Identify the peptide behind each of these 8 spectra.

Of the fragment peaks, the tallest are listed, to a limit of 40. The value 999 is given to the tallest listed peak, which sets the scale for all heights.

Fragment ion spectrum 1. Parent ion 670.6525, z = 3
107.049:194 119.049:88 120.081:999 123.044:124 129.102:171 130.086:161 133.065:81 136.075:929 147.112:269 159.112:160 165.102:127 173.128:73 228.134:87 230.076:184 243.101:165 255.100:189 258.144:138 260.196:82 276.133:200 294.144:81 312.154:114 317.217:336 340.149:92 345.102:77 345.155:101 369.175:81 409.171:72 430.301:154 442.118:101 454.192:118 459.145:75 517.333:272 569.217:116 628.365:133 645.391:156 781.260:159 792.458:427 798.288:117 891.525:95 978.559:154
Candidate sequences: {"(pyro)-QDLNDNDAYSVFQSIGLK": "99%"}
Fragment annotation: 120.081 is imm F; 129.102 is y(1)-H2O; 130.086 is y(1)-NH3; 136.075 is imm Y; 147.112 is y(1); 159.112 is y(3)^2; 228.134 is int(LN); 230.076 is int(ND); 258.144 is int(SIG); 260.196 is y(2); 276.133 is int(FQ); 312.154 is a(3); 317.217 is y(3); 340.149 is b(3); 345.102 is int(DND); 430.301 is y(4); 454.192 is b(4); 459.145 is int(NDND); 517.333 is y(5); 569.217 is b(5); 628.365 is y(6)-NH3; 645.391 is y(6); 781.260 is b(7)-NH3; 792.458 is y(7); 798.288 is b(7); 891.525 is y(8); 978.559 is y(9)

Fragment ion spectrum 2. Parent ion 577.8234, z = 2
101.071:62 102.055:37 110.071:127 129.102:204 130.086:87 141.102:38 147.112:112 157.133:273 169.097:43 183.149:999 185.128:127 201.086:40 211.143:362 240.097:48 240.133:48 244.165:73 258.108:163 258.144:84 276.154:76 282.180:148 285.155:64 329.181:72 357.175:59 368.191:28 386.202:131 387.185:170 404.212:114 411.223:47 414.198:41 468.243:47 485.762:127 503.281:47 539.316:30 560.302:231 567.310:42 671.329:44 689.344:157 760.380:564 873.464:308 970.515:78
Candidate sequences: {"LAPLAEGVQEK": "99%"}
Fragment annotation: 101.071 is imm Q; 102.055 is imm E; 129.102 is y(1)-H2O; 130.086 is y(1)-NH3; 141.102 is int(AP-CO); 147.112 is y(1); 157.133 is a(2); 169.097 is int(AP); 183.149 is int(PL-CO); 185.128 is b(2); 201.086 is int(AE); 211.143 is int(PL); 240.097 is int(QE-H2O); 258.108 is int(QE); 258.144 is y(2)-H2O; 276.154 is y(2); 282.180 is b(3); 285.155 is int(GVQ); 357.175 is int(VQE); 386.202 is y(3)-H2O; 387.185 is y(3)-NH3; 404.212 is y(3); 411.223 is int(PLAE); 414.198 is int(EGVQ); 468.243 is int(PLAEG); 485.762 is y(9)^2; 503.281 is y(4); 560.302 is y(5); 567.310 is int(PLAEGV); 671.329 is y(6)-H2O; 689.344 is y(6); 760.380 is y(7); 873.464 is y(8); 970.515 is y(9)

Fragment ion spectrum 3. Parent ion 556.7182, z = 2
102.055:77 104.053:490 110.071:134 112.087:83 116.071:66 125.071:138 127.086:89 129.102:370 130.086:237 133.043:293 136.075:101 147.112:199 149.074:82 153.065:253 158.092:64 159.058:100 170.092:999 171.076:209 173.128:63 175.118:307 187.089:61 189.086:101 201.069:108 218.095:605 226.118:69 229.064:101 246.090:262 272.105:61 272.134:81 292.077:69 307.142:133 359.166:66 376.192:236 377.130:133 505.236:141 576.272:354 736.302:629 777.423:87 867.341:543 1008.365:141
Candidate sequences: {"NMMC(cam)AESNR": "99%"}
Fragment annotation: 102.055 is imm E; 104.053 is imm M; 112.087 is imm R-NH3; 133.043 is imm C(cam); 158.092 is y(1)-NH3; 175.118 is y(1); 218.095 is a(2); 229.064 is b(2)-NH3; 246.090 is b(2); 272.134 is y(2)-NH3; 292.077 is int(MC(cam)); 359.166 is y(3)-NH3; 376.192 is y(3); 377.130 is b(3); 505.236 is y(4); 576.272 is y(5); 736.302 is y(6); 867.341 is y(7)

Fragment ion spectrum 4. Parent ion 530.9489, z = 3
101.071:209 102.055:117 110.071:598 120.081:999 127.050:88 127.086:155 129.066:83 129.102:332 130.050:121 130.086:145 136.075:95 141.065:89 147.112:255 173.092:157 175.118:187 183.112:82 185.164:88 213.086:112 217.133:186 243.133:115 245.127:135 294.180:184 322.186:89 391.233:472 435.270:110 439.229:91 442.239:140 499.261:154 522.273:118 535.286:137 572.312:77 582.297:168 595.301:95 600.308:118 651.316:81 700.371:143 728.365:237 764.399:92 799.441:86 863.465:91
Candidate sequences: {"RVGEGTQVLEMPFK": "99%"}
Fragment annotation: 101.071 is imm Q; 102.055 is imm E; 120.081 is b(2)-NH3^2; 129.102 is y(1)-H2O; 130.086 is y(1)-NH3; 147.112 is y(1); 217.133 is int(PF-CO); 243.133 is int(LE); 245.127 is int(PF); 294.180 is y(2); 391.233 is y(3); 442.239 is b(4); 499.261 is b(5); 522.273 is y(4); 535.286 is b(10)^2; 572.312 is a(6); 582.297 is b(6)-H2O; 600.308 is b(6); 651.316 is y(5); 700.371 is a(7); 728.365 is b(7); 764.399 is y(6); 863.465 is y(7)

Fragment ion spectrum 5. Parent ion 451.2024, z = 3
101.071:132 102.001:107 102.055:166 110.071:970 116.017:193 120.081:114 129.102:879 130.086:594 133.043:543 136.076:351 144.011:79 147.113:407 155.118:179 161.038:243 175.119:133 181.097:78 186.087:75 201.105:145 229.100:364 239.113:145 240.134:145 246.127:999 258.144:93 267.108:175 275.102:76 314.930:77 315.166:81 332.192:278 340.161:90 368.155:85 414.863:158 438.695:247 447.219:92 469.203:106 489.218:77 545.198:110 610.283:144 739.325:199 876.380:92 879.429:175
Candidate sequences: {"C(cam)LTTHEYDGQK": "99%"}
Fragment annotation: 101.071 is imm Q; 102.055 is imm E; 110.071 is imm H; 129.102 is y(1)-H2O; 130.086 is y(1)-NH3; 133.043 is a(1); 136.076 is imm Y; 147.113 is y(1); 186.087 is int(GQ); 239.113 is int(TH); 246.127 is a(2); 258.144 is y(2)-NH3; 267.108 is int(HE); 315.166 is y(3)-NH3; 332.192 is y(3); 340.161 is int(TTH); 368.155 is int(THE); 438.695 is y(7)^2; 447.219 is y(4); 469.203 is int(TTHE); 489.218 is y(8)^2; 545.198 is int(HEYD); 610.283 is y(5); 739.325 is y(6); 876.380 is y(7)

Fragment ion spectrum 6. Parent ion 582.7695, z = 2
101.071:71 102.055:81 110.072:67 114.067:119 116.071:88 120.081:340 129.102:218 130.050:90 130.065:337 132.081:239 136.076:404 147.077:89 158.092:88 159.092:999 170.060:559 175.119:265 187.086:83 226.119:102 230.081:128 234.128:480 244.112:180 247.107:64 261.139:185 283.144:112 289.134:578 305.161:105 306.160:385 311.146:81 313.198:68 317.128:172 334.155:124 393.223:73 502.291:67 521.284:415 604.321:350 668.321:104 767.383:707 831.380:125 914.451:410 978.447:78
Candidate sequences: {"WFYM(ox)GAAFR": "99%"}
Fragment annotation: 120.081 is imm F; 136.076 is imm Y; 158.092 is y(1)-NH3; 159.092 is imm W; 175.119 is y(1); 305.161 is y(2)-NH3; 306.160 is a(2); 334.155 is b(2); 393.223 is y(3); 521.284 is y(5); 604.321 is y(6)-CH4SO; 668.321 is y(6); 767.383 is y(7)-CH4SO; 831.380 is y(7); 914.451 is y(8)-CH4SO; 978.447 is y(8)

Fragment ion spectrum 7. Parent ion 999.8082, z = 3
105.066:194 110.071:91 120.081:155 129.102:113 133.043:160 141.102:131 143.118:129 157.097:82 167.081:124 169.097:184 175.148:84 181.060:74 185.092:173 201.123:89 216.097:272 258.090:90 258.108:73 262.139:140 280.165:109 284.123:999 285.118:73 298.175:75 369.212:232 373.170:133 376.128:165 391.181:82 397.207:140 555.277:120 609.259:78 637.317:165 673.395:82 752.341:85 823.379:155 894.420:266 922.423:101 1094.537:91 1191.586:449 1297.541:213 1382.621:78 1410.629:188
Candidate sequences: {"SQC(cam)LAEIEHDNIPADLPSIAADFVEDK": "90%"}
Fragment annotation: 110.071 is imm H; 120.081 is imm F; 129.102 is y(1)-H2O; 133.043 is imm C(cam); 141.102 is int(PA-CO); 157.097 is int(PS-CO); 167.081 is int(PS-H2O); 169.097 is int(PA); 185.092 is int(PS); 201.123 is int(SI); 216.097 is b(2); 258.108 is int(AAD); 262.139 is y(2); 280.165 is int(LPS-H2O); 284.123 is int(PAD); 298.175 is int(LPS); 369.212 is int(PSIA); 373.170 is y(3)-H2O; 376.128 is b(3); 391.181 is y(3); 397.207 is int(IPAD); 555.277 is int(PSIAAD); 637.317 is y(5); 752.341 is y(6); 823.379 is y(7); 894.420 is y(8); 1094.537 is y(10); 1191.586 is y(11); 1297.541 is b(11); 1410.629 is b(12)

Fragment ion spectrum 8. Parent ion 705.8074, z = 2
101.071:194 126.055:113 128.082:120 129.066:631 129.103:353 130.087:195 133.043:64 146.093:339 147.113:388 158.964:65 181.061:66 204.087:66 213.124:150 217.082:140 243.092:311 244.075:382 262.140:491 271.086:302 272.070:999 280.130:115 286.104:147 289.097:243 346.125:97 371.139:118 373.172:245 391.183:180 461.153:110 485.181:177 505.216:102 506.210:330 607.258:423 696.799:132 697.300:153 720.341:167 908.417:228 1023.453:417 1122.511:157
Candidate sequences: {"QC(cam)VDSTLTDEDK": "99%"}
Fragment annotation: 101.071 is a(1); 129.103 is y(1)-H2O; 130.087 is y(1)-NH3; 133.043 is imm C(cam); 147.113 is y(1); 217.082 is int(TD); 262.140 is y(2); 271.086 is b(2)-H2O; 272.070 is b(2)-NH3; 289.097 is b(2); 346.125 is int(TDE); 371.139 is b(3)-NH3; 373.172 is y(3)-H2O; 391.183 is y(3); 461.153 is int(TDED); 485.181 is b(4)-H2O; 506.210 is y(4); 607.258 is y(5); 696.799 is p-H2O^2; 697.300 is p-NH3^2; 720.341 is y(6); 908.417 is y(8); 1023.453 is y(9); 1122.511 is y(10)

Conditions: Organism: Rattus norvegicus. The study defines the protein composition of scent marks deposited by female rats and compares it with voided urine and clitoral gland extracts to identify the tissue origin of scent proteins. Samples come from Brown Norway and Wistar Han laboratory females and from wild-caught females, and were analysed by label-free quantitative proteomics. Proteolytic enzyme: trypsin.